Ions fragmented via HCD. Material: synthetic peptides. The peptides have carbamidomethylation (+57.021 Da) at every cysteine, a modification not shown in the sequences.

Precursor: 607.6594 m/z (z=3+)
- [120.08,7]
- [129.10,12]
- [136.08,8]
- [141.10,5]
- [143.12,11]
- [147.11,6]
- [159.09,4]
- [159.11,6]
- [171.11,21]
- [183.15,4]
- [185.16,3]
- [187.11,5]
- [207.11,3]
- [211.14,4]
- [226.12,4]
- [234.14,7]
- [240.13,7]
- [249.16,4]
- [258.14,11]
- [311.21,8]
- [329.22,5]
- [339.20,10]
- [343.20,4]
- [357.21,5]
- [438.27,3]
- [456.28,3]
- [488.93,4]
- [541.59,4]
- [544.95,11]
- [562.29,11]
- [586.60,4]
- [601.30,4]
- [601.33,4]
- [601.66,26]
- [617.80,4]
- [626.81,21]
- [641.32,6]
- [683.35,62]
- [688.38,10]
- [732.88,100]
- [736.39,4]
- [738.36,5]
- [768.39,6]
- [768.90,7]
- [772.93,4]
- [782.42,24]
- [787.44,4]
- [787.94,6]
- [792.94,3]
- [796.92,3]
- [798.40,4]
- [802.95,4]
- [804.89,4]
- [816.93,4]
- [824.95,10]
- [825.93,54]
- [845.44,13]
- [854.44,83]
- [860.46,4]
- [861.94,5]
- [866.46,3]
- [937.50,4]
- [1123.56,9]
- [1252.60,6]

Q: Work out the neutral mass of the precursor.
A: The value is 1819.956 Da, the product of (m/z − 1.00728) and 3.

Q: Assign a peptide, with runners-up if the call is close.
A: LGSVVLEGEAKFEEVSK
Confidence: secure, 99%

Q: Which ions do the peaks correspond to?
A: 120.08 immonium F, 129.10 y1-18, 143.12 a2, 147.11 y1, 159.11 internal SV-28, 171.11 b2, 187.11 internal SV, 234.14 y2, 240.13 b3-18, 258.14 b3, 329.22 a4, 339.20 b4-18, 343.20 internal GSVV, 357.21 b4, 438.27 b5-18, 456.28 b5, 562.29 y10^2, 601.66 precursor-18^3, 617.80 y11-18^2, 626.81 y11^2, 683.35 y12^2, 732.88 y13^2, 738.36 y6, 782.42 y14^2, 816.93 y15-18^2, 825.93 y15^2, 845.44 y16-18^2, 854.44 y16^2, 866.46 y7, 937.50 y8, 1123.56 y10, 1252.60 y11

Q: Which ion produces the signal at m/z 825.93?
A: m/z 825.93 represents y15^2, namely the last 15 residues (SVVLEGEAKFEEVSK), charge 2+.

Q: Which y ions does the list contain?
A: y1, y2, y6, y7, y8, y10, y11, y12, y13, y14, y15 and y16.